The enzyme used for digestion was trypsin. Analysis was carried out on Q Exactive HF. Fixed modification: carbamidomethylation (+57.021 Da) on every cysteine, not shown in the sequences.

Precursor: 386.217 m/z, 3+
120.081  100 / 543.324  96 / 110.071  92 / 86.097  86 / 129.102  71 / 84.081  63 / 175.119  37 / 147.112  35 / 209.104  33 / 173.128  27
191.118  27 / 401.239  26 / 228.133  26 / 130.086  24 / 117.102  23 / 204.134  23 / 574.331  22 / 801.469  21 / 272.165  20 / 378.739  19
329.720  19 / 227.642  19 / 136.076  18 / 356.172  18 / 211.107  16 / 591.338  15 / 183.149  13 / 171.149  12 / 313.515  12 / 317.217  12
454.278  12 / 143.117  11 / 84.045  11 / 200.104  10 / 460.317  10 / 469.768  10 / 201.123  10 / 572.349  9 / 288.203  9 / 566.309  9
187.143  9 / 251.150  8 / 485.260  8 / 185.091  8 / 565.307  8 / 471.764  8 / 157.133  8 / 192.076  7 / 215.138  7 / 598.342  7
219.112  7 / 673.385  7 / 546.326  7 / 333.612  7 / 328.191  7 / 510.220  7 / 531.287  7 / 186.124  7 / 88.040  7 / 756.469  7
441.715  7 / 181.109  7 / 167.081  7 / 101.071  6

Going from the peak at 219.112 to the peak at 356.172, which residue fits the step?
Subtraction gives 137.060, which matches the residue mass of histidine (H) (137.059).

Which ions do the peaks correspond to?
84.081 (immonium K-NH3), 86.097 (immonium L/I), 110.071 (immonium H), 120.081 (immonium F), 129.102 (y1-H2O), 130.086 (y1-NH3), 147.112 (y1), 181.109 (int. AH-CO), 186.124 (y2-H2O), 191.118 (a2), 204.134 (y2), 209.104 (int. AH), 219.112 (b2), 227.642 (y4 2+), 251.150 (int. LH), 313.515 (y8 3+), 317.217 (y3), 356.172 (b3), 401.239 (y7 2+), 454.278 (y4), 469.768 (y8 2+), 485.260 (int. HPLH), 566.309 (b5), 591.338 (y5), 598.342 (int. PLHHL), 801.469 (y7)

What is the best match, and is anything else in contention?
FAHPLHHLGK [0.99]